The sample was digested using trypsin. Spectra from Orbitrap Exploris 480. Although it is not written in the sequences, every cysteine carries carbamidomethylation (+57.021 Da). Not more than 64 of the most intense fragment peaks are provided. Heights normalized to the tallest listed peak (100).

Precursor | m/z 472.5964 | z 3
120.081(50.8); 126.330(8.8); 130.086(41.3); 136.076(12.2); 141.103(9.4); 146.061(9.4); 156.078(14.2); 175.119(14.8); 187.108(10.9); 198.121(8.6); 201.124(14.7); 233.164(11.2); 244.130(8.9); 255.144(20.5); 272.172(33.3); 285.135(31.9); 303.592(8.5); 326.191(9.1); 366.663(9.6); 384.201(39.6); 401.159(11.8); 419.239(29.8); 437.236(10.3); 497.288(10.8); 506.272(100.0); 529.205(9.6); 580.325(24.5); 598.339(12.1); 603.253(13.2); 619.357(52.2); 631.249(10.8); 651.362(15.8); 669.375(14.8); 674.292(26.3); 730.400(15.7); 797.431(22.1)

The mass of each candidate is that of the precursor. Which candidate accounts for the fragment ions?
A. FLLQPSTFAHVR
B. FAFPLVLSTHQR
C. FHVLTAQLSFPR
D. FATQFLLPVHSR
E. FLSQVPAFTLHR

C, sequence FHVLTAQLSFPR. Compare the matched b and y ions: 2 for A, 1 for B, 11 for C, 1 for D and 1 for E.

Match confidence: confident
Identified fragments:
  175.119 y1 +R
  272.172 y2 +P
  419.239 y3 +F
  506.272 y4 +S
  619.357 y5 +L
  285.135 b2 +FH
  384.201 b3 +V
  497.288 b4 +L
  598.339 b5 +T
  669.375 b6 +A
  797.431 b7 +Q
  255.144 y2-NH3
  580.325 b5-H2O
  651.362 b6-H2O
  201.124 int(LS)
  120.081 immonium F